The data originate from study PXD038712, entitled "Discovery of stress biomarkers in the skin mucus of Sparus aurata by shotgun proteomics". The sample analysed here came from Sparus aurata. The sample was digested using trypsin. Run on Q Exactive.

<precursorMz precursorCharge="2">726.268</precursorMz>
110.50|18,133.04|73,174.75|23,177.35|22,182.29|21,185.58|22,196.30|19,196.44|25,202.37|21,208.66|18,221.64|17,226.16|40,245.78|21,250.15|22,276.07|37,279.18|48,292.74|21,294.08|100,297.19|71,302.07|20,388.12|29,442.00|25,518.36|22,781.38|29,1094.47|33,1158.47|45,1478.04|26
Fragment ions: y2 +C(+57.02)D (294.08), b2 +KP (226.16), b3 +A (297.19), b7 (781.38), b10 +M(+15.99)DD (1158.47), y2-H2O (276.07), b3-H2O (279.18), b10-CH4SO (1094.47), imm. C(cam) (133.04)
Likeliest peptide: KPAPEEEM(+15.99)DDC(+57.02)D, 0.75
Observed mass: 1450.521 Da